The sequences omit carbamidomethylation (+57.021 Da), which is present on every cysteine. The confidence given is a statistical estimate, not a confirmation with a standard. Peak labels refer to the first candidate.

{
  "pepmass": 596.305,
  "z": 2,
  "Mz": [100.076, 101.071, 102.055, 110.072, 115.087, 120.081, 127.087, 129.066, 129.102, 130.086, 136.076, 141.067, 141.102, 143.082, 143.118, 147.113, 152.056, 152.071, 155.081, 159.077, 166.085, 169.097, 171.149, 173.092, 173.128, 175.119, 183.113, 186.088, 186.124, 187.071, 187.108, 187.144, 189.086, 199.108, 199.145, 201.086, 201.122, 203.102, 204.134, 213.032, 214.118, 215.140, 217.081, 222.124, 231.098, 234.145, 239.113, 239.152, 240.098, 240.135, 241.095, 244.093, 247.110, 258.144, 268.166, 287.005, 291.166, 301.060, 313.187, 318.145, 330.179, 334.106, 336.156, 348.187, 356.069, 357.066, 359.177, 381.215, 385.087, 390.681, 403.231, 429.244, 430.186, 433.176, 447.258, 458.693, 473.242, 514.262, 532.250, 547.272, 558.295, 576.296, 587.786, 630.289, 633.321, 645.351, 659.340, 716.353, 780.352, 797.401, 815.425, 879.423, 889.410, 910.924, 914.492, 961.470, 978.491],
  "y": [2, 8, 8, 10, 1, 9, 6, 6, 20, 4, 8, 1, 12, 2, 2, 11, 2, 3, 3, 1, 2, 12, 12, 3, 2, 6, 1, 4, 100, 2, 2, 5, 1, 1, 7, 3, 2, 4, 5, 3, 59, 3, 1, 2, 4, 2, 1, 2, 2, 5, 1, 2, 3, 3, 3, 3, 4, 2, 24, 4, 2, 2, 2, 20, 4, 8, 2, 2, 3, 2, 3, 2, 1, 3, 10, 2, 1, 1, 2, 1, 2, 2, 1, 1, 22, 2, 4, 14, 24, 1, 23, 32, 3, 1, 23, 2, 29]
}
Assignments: 147.113 [y1 +K], 204.134 [y2 +G], 291.166 [y3 +S], 348.187 [y4 +G], 447.258 [y5 +V], 576.296 [y6 +E], 633.321 [y7 +G], 780.352 [y8 +M[Oxidation]], 390.681 [y8^2], 879.423 [y9 +V], 978.491 [y10 +V], 214.118 [b2 +NV], 313.187 [b3 +V], 129.102 [y1-18], 130.086 [y1-17], 187.108 [y2-17], 330.179 [y4-18], 429.244 [y5-18], 716.353 [y8-64], 815.425 [y9-64], 914.492 [y10-64], 961.470 [y10-17], 186.124 [a2], 587.786 [p-17^2], 159.077 [int(GE-28)], 171.149 [int(VV-28)], 187.071 [int(GE)], 199.145 [int(VV)], 247.110 [int(VM[Oxidation])], 334.106 [int(M[Oxidation]GE)], 433.176 [int(VM[Oxidation]GE)], 102.055 [immonium E]
Leading candidate: NVVVM[Oxidation]GEVGSGK (0.99)
Modifications: oxidation on M5
Molecular formula: C49H86N14O18S
Backbone bonds with an ion: 10 of 11
Source protein: Dynein light intermediate chain (dync1li1, Q1LUM9)
Position in protein: 55-66
Organism: Danio rerio

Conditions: The sample derives from Danio rerio. The sample: material: larval heads. Proteins were cut into peptides with trypsin. Data were collected on Q Exactive. Fragments with a clear isotope pattern were recalculated as singly charged ions.